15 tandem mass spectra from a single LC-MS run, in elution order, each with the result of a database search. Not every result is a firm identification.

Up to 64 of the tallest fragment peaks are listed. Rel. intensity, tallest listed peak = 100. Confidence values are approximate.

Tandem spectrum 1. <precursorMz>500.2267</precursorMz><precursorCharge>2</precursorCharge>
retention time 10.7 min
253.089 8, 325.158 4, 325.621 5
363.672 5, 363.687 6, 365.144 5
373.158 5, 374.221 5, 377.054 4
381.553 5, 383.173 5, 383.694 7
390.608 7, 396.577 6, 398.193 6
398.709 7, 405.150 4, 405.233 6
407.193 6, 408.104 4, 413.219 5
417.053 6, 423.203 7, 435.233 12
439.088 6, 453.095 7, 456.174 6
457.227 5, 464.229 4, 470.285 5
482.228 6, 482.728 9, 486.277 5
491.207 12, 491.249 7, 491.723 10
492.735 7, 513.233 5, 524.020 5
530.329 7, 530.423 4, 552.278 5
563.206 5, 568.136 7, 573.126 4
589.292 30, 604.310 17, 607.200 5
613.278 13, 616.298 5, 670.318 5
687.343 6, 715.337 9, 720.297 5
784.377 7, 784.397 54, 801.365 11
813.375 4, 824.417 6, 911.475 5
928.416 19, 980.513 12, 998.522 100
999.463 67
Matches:
#1 AN[Deamidated]SHADVER | tentative, 55%
Assignments: 363.69 = y6²⁺; 398.19 = y7-H2O²⁺; 407.19 = y7²⁺; 491.72 = precursor-NH3²⁺; 589.29 = y5; 813.38 = y7; 928.42 = y8

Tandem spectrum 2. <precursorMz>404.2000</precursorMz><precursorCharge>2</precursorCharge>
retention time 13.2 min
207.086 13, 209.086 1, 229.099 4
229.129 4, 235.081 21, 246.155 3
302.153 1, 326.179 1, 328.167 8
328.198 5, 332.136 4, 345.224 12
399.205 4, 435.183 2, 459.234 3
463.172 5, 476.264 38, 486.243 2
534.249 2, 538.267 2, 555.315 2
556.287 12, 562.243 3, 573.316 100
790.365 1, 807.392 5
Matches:
#1 D[Dehydrated]HPMVAR | fairly confident, 90%
Assignments: 207.09 = a2; 229.10 = internal PM; 229.13 = y2-NH3; 235.08 = b2; 246.16 = y2; 302.15 = internal MVA; 328.17 = internal PMV; 328.20 = y3-NH3; 332.14 = b3; 345.22 = y3; 399.21 = internal PMVA; 435.18 = a4; 459.23 = y4-NH3; 463.17 = b4; 476.26 = y4; 534.25 = a5; 556.29 = y5-NH3; 562.24 = b5; 573.32 = y5; 807.39 = precursor

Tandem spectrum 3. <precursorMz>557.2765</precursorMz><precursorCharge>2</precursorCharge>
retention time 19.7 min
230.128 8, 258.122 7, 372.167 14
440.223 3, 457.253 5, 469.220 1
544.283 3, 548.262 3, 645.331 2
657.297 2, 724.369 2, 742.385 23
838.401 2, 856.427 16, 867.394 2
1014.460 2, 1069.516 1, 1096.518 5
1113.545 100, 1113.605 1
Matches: none found

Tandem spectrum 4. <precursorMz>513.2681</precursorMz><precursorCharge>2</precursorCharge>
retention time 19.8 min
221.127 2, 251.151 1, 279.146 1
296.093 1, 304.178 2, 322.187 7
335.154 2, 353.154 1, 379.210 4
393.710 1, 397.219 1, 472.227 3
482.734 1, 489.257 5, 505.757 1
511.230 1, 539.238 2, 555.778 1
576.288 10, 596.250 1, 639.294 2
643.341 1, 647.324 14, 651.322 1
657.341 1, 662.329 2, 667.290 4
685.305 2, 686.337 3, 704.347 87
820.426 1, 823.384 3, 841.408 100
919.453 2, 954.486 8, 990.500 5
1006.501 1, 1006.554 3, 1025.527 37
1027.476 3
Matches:
#1 AIHGASWGAR | confident, 99%
Assignments: 251.15 = internal IH; 304.18 = b3-H2O; 322.19 = b3; 353.15 = internal HGAS; 379.21 = b4; 472.23 = y4-NH3; 489.26 = y4; 576.29 = y5; 647.32 = y6; 686.34 = y7-H2O; 704.35 = y7; 841.41 = y8; 954.49 = y9; 1025.53 = precursor

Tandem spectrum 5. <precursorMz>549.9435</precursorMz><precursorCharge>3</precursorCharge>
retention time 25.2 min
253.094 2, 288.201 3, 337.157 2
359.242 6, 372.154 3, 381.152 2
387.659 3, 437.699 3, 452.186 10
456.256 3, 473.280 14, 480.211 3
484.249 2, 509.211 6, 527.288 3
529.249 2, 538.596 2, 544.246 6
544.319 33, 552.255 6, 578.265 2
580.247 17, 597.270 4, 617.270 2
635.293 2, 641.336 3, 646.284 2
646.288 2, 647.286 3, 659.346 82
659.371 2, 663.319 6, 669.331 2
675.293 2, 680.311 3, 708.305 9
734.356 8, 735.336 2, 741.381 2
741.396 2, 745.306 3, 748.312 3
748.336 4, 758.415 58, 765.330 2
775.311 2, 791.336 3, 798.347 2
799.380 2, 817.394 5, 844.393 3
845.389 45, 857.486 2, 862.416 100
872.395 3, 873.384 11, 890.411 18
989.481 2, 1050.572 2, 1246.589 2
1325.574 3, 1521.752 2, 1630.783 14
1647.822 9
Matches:
#1 GAAHDGAQT[Dehydrated]VVDANALR | fairly confident, 90%
Assignments: 253.09 = internal HD; 288.20 = y2; 337.16 = b4; 359.24 = y3; 372.15 = internal DGAQ; 381.15 = internal AHDG; 387.66 = b9-NH3²⁺; 452.19 = b5; 456.26 = y4-NH3; 473.28 = y4; 509.21 = b6; 527.29 = y5-NH3; 544.25 = b12-NH3²⁺; 544.32 = y5; 552.26 = a7; 580.25 = b7; 641.34 = y6-H2O; 659.35 = y6; 680.31 = a8; 708.31 = b8; 741.40 = y7-NH3; 758.42 = y7; 791.34 = b9; 857.49 = y8; 862.42 = a10; 872.40 = b10-H2O; 873.38 = b10-NH3; 890.41 = b10; 989.48 = b11; 1050.57 = y10-H2O; 1647.82 = precursor

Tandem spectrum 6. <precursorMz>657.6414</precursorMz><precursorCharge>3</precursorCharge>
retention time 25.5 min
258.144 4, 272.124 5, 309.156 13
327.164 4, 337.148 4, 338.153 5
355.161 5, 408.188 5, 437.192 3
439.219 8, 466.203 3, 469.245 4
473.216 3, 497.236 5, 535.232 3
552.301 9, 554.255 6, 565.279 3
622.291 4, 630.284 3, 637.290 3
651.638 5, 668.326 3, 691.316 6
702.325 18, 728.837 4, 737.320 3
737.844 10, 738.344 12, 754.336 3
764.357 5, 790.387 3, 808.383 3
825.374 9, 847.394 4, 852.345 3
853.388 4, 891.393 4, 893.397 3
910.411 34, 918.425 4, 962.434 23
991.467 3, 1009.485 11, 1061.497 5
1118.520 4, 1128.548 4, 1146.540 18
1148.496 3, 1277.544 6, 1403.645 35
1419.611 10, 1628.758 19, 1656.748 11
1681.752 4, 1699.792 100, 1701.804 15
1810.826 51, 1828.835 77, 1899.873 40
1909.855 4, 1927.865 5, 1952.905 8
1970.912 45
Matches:
#1 AAEAT[Dehydrated]AAGAEHVGADDLYEK | fairly confident, 85%
Assignments: 258.14 = y2-H2O; 272.12 = b3; 355.16 = internal AEAT[Dehydrated]; 408.19 = b5-H2O; 439.22 = y3; 497.24 = b6; 552.30 = y4; 651.64 = precursor-H2O³⁺; 702.33 = y13²⁺; 728.84 = y14-H2O²⁺; 737.84 = y14²⁺; 738.34 = y14²⁺ M+1; 825.37 = b10; 853.39 = y7; 893.40 = y8-NH3; 910.41 = y8; 962.43 = b11; 991.47 = y9-H2O; 1009.49 = y9; 1061.50 = b12; 1118.52 = b13; 1146.54 = y10; 1403.65 = y13; 1419.61 = b16; 1628.76 = y16; 1699.79 = y17; 1810.83 = y18-H2O; 1828.84 = y18; 1899.87 = y19; 1970.91 = precursor

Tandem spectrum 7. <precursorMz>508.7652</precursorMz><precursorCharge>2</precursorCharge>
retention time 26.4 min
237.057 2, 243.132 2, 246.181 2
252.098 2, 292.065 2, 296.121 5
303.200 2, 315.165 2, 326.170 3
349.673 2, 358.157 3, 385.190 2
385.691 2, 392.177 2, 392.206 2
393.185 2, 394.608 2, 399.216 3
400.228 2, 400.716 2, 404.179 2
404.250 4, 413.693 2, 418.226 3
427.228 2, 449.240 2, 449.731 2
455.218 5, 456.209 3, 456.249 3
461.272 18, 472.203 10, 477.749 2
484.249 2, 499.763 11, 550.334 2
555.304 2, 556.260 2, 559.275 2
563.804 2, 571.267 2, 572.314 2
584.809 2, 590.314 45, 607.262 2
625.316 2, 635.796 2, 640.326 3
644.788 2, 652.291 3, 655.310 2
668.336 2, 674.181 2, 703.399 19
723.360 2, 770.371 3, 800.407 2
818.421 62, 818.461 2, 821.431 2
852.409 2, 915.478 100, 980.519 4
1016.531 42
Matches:
#1 TPDIEGGVTK | confident, 99%
Assignments: 243.13 = internal IE; 296.12 = b3-H2O; 315.17 = internal GGVT; 326.17 = internal PDI; 404.25 = y4; 449.24 = y9-H2O²⁺; 449.73 = y9-NH3²⁺; 461.27 = y5; 499.76 = precursor-H2O²⁺; 556.26 = b5; 590.31 = y6; 652.29 = b7-H2O; 703.40 = y7; 818.42 = y8; 852.41 = b9-H2O; 915.48 = y9; 1016.53 = precursor

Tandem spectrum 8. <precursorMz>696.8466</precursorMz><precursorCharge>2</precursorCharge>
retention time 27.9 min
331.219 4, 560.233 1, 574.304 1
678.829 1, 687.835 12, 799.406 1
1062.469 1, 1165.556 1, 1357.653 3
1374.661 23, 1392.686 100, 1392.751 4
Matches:
#1 QVGYELEQDRR | fairly confident, 90%
Assignments: 331.22 = y2; 560.23 = b5-NH3; 574.30 = y4; 687.84 = precursor-H2O²⁺; 799.41 = y6-NH3; 1062.47 = b9; 1165.56 = y9; 1392.69 = precursor

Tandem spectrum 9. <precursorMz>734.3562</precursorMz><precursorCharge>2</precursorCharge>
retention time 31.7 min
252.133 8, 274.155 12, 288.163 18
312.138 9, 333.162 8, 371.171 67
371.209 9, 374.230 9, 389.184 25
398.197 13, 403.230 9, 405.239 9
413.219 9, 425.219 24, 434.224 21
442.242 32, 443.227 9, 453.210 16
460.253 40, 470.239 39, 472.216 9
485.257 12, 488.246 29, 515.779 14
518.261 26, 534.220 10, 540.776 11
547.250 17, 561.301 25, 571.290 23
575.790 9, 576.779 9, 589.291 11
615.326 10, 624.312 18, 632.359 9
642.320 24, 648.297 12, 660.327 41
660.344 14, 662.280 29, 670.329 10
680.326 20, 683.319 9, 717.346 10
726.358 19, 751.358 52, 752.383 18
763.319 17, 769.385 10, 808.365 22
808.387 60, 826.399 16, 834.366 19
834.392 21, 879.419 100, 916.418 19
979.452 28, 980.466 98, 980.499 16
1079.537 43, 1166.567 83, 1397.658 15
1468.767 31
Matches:
#1 GPFSVTAGAT[Dehydrated]YTDAK | leaning, 80%
Assignments: 274.16 = a3; 371.17 = b4-H2O; 389.18 = b4; 434.22 = y4; 460.25 = a5; 470.24 = b5-H2O; 488.25 = b5; 561.30 = a6; 571.29 = b6-H2O; 589.29 = b6; 642.32 = b7-H2O; 660.33 = b7; 680.33 = y6; 717.35 = b8; 751.36 = y7; 808.39 = y8; 879.42 = y9; 980.47 = y10; 1079.54 = y11; 1166.57 = y12

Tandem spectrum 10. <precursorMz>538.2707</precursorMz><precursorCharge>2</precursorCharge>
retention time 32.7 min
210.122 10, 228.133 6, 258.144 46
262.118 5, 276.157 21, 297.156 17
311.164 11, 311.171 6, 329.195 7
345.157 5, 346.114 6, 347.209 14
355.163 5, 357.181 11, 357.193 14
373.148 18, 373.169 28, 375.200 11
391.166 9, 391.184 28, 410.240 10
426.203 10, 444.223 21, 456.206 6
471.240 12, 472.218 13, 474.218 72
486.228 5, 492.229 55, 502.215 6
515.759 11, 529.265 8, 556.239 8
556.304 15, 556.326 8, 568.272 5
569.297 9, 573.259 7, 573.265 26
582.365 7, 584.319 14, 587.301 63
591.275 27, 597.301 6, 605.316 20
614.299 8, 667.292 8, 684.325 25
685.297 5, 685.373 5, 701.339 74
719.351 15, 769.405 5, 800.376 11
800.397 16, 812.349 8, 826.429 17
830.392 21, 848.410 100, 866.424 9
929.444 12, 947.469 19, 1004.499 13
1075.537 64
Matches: unknown

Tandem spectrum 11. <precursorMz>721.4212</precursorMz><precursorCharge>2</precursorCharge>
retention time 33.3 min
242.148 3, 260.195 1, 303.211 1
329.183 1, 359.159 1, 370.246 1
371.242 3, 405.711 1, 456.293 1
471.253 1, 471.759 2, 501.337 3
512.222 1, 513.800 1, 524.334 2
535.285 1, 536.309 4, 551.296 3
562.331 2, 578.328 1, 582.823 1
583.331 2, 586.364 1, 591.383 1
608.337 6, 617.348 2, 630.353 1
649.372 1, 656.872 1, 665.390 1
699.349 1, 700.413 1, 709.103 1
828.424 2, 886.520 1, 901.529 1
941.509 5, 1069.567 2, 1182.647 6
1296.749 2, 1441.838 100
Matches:
#1 ILNTVRDELQLK | tentative, 40%
Assignments: 260.20 = y2; 370.25 = y3-H2O; 471.25 = b8²⁺; 501.34 = y4; 582.82 = b10-H2O²⁺; 608.34 = y10²⁺; 941.51 = b8; 1182.65 = b10; 1441.84 = precursor

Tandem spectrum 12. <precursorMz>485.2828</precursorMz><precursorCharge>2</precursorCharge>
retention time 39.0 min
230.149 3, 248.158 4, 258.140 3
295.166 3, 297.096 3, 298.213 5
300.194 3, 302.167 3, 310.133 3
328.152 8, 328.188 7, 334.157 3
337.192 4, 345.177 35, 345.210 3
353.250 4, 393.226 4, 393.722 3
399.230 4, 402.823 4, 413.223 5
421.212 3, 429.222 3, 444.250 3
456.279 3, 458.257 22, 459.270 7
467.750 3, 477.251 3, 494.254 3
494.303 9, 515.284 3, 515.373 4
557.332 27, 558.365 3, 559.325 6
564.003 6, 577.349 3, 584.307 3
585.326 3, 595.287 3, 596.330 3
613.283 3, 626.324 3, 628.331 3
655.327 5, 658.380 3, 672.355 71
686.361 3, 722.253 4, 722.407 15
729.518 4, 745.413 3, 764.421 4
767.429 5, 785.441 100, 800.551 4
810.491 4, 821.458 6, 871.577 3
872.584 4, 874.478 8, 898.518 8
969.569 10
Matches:
#1 ALLDVLD[Dehydrated]TK | leaning, 75%
#2 ALLDVLDT[Dehydrated]K | doubtful, 15%
Too few site-determining ions to place the modification firmly.
Assignments, assuming the first: 230.15 = y2-H2O; 248.16 = y2; 298.21 = b3; 328.15 = y3-NH3; 328.19 = internal LDV; 345.18 = y3; 393.23 = y7²⁺; 458.26 = y4; 494.30 = b5-H2O; 557.33 = y5; 655.33 = y6-NH3; 672.36 = y6; 722.41 = b7; 767.43 = y7-H2O; 785.44 = y7; 898.52 = y8

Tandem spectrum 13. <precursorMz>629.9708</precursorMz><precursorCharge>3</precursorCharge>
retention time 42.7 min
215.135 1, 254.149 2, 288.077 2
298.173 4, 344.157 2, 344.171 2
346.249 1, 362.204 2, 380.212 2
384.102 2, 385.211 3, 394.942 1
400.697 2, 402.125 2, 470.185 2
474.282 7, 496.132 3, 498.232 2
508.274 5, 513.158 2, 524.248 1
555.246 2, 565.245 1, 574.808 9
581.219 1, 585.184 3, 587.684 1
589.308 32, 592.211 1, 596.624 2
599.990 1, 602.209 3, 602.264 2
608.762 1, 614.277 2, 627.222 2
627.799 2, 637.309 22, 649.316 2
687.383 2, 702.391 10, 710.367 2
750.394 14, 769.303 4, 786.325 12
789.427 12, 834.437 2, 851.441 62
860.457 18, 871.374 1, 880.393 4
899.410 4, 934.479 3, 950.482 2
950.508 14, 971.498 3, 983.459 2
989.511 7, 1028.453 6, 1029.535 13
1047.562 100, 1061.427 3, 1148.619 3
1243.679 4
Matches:
#1 ALAENN[Deamidated]GDIEASIDWLR | fairly confident, 85%
#2 ALAEN[Deamidated]NGDIEASIDWLR | doubtful, 10%
Too few site-determining ions to place the modification firmly.
Assignments, assuming the first: 385.21 = b4; 402.13 = internal NN[Deamidated]GD; 474.28 = y3; 589.31 = y4; 614.28 = b6; 702.39 = y5; 769.30 = b8-NH3; 786.33 = b8; 789.43 = y6; 860.46 = y7; 899.41 = b9; 971.50 = y8-H2O; 989.51 = y8; 1028.45 = b10

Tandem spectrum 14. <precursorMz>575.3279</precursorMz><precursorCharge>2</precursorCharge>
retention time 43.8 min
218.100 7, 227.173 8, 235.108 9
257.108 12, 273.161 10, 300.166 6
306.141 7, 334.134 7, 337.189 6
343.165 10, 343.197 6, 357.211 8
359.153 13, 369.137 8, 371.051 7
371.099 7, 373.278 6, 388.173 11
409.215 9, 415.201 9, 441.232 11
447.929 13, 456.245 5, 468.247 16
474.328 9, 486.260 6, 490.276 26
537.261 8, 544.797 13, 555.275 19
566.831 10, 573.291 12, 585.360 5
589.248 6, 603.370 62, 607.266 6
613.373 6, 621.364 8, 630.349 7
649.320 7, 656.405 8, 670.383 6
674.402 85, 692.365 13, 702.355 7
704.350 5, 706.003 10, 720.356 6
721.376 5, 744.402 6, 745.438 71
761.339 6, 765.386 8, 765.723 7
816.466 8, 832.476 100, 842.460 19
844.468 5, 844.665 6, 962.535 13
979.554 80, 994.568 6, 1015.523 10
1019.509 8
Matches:
#1 AVFSAAETLLK | confident, 99%
Assignments: 227.17 = internal LL; 235.11 = internal FS; 300.17 = b3-H2O; 359.15 = internal SAAE; 373.28 = y3; 474.33 = y4; 490.28 = y9²⁺; 585.36 = y5-H2O; 603.37 = y5; 656.41 = y6-H2O; 674.40 = y6; 745.44 = y7; 832.48 = y8; 962.54 = y9-NH3; 979.55 = y9

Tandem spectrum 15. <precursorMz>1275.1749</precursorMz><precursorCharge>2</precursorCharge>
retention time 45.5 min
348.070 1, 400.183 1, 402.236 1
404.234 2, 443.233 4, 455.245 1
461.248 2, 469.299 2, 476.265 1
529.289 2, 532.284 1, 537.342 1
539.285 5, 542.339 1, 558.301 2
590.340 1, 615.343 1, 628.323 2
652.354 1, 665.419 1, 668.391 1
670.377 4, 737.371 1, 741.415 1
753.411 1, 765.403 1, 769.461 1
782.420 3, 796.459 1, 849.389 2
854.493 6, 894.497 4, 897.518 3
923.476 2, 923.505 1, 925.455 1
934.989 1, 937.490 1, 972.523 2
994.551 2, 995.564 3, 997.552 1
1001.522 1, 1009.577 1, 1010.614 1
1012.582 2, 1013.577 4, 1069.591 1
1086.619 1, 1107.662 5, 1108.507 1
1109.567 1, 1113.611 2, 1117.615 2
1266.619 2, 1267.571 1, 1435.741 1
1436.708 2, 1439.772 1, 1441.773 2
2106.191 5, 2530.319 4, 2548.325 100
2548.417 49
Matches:
#1 IEGASVLLASATPSLESLYNAQTGR via the M+1 peak | leaning, 80%
#2 IEGASVLLASATPSLESLYN[Deamidated]AQTGR | doubtful, 5%
A deamidated peptide is hard to tell from a heavier isotope of the unmodified one.
Assignments, assuming the first: 443.23 = y4-H2O; 461.25 = y4; 532.28 = y5; 539.29 = b6-H2O; 628.32 = y6-H2O; 652.35 = b7-H2O; 670.38 = b7; 854.49 = b9; 923.51 = b10-H2O; 994.55 = b11-H2O; 1012.58 = b11; 1013.58 = b11 M+1; 1113.61 = b12; 1435.74 = y13; 2548.33 = precursor

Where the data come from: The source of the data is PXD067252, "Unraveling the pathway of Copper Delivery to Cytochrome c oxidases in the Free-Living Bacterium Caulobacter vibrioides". The biological material was derived from Caulobacter vibrioides NA1000. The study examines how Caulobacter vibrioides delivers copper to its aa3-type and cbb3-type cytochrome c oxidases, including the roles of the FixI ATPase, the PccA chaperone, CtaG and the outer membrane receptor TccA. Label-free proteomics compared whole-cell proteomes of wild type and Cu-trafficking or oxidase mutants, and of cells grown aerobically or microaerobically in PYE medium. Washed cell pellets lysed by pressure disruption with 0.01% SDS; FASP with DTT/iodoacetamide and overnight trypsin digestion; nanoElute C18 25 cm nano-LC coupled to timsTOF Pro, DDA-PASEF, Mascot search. Experimental condition: strain: NA1000; material: whole cells. Protein digestion was performed with trypsin. Instrument | timsTOF Pro.